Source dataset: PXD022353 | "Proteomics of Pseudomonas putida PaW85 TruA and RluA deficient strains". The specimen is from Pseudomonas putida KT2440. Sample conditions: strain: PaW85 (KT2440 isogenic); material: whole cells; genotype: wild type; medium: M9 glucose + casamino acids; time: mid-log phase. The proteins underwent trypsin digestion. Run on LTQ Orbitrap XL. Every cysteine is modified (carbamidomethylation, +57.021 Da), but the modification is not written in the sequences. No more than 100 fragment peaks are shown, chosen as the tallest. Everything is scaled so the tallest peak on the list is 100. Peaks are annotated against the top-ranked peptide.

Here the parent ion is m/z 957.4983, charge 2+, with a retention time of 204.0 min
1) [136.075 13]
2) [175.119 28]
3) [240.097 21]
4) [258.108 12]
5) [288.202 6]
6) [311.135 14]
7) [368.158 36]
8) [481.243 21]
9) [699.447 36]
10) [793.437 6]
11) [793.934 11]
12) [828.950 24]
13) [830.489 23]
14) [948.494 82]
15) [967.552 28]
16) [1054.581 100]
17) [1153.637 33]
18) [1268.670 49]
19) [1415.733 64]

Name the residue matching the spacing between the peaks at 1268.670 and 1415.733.
A gap of 147.063 fits phenylalanine (F), residue mass 147.068.

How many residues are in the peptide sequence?
17 residues in total.

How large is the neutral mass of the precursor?
M = (m/z − 1.00728) × 2 = 1912.982 Da.

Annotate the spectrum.
175.12 → y1
240.10 → b2-H2O
258.11 → b2
288.20 → y2
311.14 → b3-H2O
368.16 → b4-H2O
481.24 → b5-H2O
699.45 → y6
793.44 → y14++
793.93 → y14++ M+1
828.95 → y15++
830.49 → y7
948.49 → p-H2O++
967.55 → y8
1054.58 → y9
1153.64 → y10
1268.67 → y11
1415.73 → y12

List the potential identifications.
EQAGLFDVSHMGQIILR
P(correct): 0.99
Alternatives: none